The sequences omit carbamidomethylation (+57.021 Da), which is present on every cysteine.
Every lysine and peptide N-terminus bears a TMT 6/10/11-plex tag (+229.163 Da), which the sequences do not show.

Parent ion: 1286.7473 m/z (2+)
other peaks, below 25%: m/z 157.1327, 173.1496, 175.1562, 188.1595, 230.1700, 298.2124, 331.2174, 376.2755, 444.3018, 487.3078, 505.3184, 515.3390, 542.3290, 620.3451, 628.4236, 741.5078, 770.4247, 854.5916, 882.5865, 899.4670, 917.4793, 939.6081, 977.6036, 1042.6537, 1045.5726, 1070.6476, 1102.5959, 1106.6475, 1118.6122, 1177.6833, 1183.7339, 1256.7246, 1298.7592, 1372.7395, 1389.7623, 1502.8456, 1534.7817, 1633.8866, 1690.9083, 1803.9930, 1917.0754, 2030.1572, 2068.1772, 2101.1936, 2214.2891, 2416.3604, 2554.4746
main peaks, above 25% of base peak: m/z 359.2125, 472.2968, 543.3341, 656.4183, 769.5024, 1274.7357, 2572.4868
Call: ELAILLGMLDPAEKDEK (confidence 99%)
Chemical formula: C107[13C]12H201N22[15N]3O34S; Intensity explained: 95%; Cleavages seen: 16 of 16; Protein's organism: Homo sapiens; Residues the ladder does not order: none
Matched peaks:
  376.2755 y1
  505.3184 y2
  620.3451 y3
  977.6036 y4
  1106.6475 y5
  1177.6833 y6
  1274.7357 y7
  1389.7623 y8
  1502.8456 y9
  1633.8866 y10
  1690.9083 y11
  1803.9930 y12
  1917.0754 y13
  2030.1572 y14
  2101.1936 y15
  2214.2891 y16
  359.2125 b1
  472.2968 b2
  543.3341 b3
  656.4183 b4
  769.5024 b5
  882.5865 b6
  939.6081 b7
  1070.6476 b8
  1183.7339 b9
  1298.7592 b10
  2068.1772 b15
  487.3078 y2-H2O
  1256.7246 y7-H2O
  1372.7395 y8-NH3
  331.2174 a1
  444.3018 a2
  515.3390 a3
  628.4236 a4
  741.5078 a5
  854.5916 a6
  1042.6537 a8
  2572.4868 precursor
  298.2124 int LAI
  770.4247 int PAEKD
  899.4670 int PAEKDE
  230.1700 whole tag

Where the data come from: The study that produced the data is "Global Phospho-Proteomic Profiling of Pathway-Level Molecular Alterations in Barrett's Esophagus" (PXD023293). Sample origin: Homo sapiens. Sample conditions: material: esophageal biopsy; multiplexed: Barrett's esophagus, paired adjacent normal and non-Barrett's control biopsies. Digestion protease: trypsin. Spectrometer: Q Exactive HF-X. The software merged each recognised isotope cluster into one peak at charge 1.